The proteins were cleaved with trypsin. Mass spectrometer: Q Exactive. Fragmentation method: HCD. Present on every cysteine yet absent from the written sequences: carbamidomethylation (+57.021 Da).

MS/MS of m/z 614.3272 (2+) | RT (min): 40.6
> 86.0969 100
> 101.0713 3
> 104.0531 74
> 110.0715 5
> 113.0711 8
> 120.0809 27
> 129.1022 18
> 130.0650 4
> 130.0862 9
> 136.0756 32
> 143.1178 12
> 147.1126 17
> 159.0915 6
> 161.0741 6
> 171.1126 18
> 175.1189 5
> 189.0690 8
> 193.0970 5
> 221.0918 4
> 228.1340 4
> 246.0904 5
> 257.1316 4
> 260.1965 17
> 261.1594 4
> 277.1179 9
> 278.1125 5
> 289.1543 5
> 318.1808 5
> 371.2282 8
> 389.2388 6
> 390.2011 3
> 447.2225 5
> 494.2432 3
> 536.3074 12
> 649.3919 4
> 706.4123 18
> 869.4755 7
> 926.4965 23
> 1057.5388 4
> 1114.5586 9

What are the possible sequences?
LGMGYGLFELK, probability 0.99

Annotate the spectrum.
147.1126 (y1); 260.1965 (y2); 389.2388 (y3); 536.3074 (y4); 649.3919 (y5); 706.4123 (y6); 869.4755 (y7); 926.4965 (y8); 1057.5388 (y9); 1114.5586 (y10); 171.1126 (b2); 129.1022 (y1-H2O); 130.0862 (y1-NH3); 371.2282 (y3-H2O); 143.1178 (a2); 161.0741 (int GM-CO); 189.0690 (int GM); 193.0970 (int GY-CO); 221.0918 (int GY); 246.0904 (int GMG); 261.1594 (int LF); 277.1179 (int FE); 278.1125 (int GYG); 318.1808 (int GLF); 390.2011 (int LFE); 447.2225 (int GLFE); 86.0969 (imm. L/I); 104.0531 (imm. M); 120.0809 (imm. F); 136.0756 (imm. Y)

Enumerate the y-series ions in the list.
y1, y2, y3, y4, y5, y6, y7, y8, y9 and y10.